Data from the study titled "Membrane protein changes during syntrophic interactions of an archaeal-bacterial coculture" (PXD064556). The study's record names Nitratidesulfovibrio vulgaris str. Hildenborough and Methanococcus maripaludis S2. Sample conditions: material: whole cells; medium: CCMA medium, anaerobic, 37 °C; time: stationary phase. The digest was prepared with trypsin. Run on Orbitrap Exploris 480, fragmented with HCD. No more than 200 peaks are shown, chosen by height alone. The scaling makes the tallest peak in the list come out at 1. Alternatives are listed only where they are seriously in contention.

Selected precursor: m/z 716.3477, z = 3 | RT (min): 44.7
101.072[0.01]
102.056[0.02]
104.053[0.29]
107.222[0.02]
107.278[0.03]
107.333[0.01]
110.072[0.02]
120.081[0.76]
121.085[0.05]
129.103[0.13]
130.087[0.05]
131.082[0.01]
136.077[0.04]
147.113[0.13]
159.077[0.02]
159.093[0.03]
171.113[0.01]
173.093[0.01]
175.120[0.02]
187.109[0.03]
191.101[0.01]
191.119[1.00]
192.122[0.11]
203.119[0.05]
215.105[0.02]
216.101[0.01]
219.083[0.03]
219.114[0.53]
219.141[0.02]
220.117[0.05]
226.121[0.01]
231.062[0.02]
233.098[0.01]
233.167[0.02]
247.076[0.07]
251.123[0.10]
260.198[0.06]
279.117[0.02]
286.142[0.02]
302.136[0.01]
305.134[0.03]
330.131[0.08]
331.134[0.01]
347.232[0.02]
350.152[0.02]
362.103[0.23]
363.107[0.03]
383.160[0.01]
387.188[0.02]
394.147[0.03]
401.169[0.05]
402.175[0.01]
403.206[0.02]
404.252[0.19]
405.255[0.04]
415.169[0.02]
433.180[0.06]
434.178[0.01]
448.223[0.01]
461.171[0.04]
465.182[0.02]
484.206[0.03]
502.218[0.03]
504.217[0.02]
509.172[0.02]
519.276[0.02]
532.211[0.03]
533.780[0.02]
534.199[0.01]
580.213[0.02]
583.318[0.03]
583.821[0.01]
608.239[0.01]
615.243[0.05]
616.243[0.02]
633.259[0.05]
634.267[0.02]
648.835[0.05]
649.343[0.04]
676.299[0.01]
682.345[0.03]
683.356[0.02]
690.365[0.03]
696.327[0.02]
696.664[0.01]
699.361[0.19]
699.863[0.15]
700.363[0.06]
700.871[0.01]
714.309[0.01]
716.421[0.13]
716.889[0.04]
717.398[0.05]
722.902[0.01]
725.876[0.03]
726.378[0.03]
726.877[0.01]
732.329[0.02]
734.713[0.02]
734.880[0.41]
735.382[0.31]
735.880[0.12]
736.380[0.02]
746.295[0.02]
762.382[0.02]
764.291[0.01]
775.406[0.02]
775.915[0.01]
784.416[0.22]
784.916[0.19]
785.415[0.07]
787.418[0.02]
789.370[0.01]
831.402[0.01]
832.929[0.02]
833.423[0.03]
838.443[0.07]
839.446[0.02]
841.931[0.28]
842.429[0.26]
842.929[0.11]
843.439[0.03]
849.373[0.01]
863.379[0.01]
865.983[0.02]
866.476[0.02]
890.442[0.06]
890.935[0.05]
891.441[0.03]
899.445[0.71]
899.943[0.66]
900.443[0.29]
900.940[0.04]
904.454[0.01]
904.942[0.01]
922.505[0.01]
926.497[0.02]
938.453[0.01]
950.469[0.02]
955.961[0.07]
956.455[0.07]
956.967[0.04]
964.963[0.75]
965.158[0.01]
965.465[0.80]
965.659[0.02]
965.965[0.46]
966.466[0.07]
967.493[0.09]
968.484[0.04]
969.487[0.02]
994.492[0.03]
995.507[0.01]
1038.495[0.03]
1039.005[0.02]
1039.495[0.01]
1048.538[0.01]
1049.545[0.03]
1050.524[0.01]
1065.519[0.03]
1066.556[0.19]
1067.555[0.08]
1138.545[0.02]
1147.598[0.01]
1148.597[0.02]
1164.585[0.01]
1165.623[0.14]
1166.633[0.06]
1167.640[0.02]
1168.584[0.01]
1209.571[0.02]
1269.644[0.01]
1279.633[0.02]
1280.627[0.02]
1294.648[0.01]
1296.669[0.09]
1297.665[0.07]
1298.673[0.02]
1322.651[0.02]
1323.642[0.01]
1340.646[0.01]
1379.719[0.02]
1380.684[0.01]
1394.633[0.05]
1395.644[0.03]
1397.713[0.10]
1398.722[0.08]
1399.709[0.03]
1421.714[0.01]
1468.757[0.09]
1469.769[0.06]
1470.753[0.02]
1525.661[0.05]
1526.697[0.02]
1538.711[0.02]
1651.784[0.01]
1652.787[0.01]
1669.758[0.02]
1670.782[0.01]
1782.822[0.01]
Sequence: AFMDDVATMVVERYDGSLK
Certainty: secure, 99%
Also possible: none in contention
Modified residues: none | Theoretical neutral mass: 2146.0075 Da | Mass error: +6.4 ppm | Intensity explained: 85% | Bonds covered: 18 of 18 | Taxon: Nitratidesulfovibrio vulgaris | Precursor neutral mass: 2146.021 Da | Order taken from the database: none
Ions assigned:
imm E: 102.056
imm M: 104.053
imm F: 120.081
imm F 13C: 121.085
y1-H2O: 129.103
y1-NH3: 130.087
imm Y: 136.077
y1: 147.113
internal-VA: 171.113
internal-AT: 173.093
internal-DV-CO: 187.109
a2: 191.119
a2 13C: 192.122
internal-DV: 215.105
internal-MD-CO: 219.083
b2: 219.114
b2 13C: 220.117
internal-DD: 231.062
internal-TM: 233.098
internal-MD: 247.076
internal-FM-CO: 251.123
y2: 260.198
internal-FM: 279.117
internal-DVA: 286.142
internal-DDV: 330.131
internal-DDV 13C: 331.134
y3: 347.232
b3: 350.152
internal-MDD: 362.103
internal-MDD 13C: 363.107
internal-DVAT: 387.188
internal-FMD: 394.147
internal-DDVA: 401.169
internal-DDVA 13C: 402.175
y4: 404.252
y4 13C: 405.255
internal-MDDV: 461.171
b4: 465.182
internal-FMDD: 509.172
y5: 519.276
y9²⁺: 533.780
b5: 580.213
y10²⁺: 583.318
y10²⁺ 13C: 583.821
y11²⁺: 648.835
y6: 682.345
y12-H2O²⁺: 690.365
y12²⁺: 699.361
y12²⁺ 13C: 699.863
y12²⁺ 13C2: 700.363
y12²⁺ 13C3: 700.871
y13-H2O²⁺: 725.876
y13-H2O²⁺ 13C: 726.378
y13-H2O²⁺ 13C2: 726.877
y13²⁺: 734.880
y13²⁺ 13C: 735.382
y13²⁺ 13C2: 735.880
y13²⁺ 13C3: 736.380
y14-H2O²⁺: 775.406
y14-H2O²⁺ 13C: 775.915
y14²⁺: 784.416
y14²⁺ 13C: 784.916
y14²⁺ 13C2: 785.415
y15-H2O²⁺: 832.929
y15-NH3²⁺: 833.423
y7: 838.443
y7 13C: 839.446
y15²⁺: 841.931
y15²⁺ 13C: 842.429
y15²⁺ 13C2: 842.929
b15-H2O²⁺: 863.379
y16-H2O²⁺: 890.442
y16²⁺: 899.445
y16²⁺ 13C: 899.943
y16²⁺ 13C2: 900.443
y16²⁺ 13C3: 900.940
y8-NH3: 950.469
y17-H2O²⁺: 955.961
y17-H2O²⁺ 13C: 956.455
y17²⁺: 964.963
y17²⁺ 13C: 965.465
y17²⁺ 13C2: 965.965
y17²⁺ 13C3: 966.466
y8: 967.493
y18²⁺: 1038.495
y18²⁺ 13C: 1039.005
y9-H2O: 1048.538
y9: 1066.556
y9 13C: 1067.555
y10-NH3: 1148.597
y10: 1165.623
y10 13C: 1166.633
y10 13C2: 1167.640
y11-NH3: 1279.633
y11-NH3 13C: 1280.627
y11: 1296.669
y11 13C: 1297.665
y11 13C2: 1298.673
y12-H2O: 1379.719
y12-NH3: 1380.684
y12: 1397.713
y12 13C: 1398.722
y13: 1468.757
y13 13C: 1469.769